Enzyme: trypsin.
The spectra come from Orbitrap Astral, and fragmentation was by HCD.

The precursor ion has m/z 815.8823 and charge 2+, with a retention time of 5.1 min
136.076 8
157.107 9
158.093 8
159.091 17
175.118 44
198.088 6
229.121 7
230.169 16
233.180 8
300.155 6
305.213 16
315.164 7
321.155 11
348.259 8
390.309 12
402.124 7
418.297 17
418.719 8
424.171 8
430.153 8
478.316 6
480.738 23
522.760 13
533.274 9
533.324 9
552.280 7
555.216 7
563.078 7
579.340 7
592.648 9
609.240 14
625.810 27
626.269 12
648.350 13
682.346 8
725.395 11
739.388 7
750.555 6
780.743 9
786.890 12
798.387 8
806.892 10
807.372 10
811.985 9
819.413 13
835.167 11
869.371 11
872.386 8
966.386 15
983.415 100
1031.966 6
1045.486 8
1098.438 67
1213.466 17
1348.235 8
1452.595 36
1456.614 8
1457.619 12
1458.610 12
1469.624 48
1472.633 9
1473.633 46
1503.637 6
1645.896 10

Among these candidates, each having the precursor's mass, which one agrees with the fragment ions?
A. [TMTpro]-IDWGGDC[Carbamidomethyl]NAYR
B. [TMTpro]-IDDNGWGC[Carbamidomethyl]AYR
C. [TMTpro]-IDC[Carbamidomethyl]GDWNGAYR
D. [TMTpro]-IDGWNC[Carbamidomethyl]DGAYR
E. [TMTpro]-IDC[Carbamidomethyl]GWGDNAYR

B

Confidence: very high, 99%
Ion assignments:
136.076: imm Y
157.107: y1-H2O
158.093: y1-NH3
159.091: imm W
175.118: y1
305.213: tag ion
321.155: y2-NH3
402.124: internal DDNG
418.297: b1
533.324: b2
609.240: y5-NH3
626.269: y5
648.350: b3
807.372: precursor-NH3^2
819.413: b5
869.371: y7
966.386: y8-NH3
983.415: y8
1045.486: b7-NH3
1098.438: y9
1213.466: y10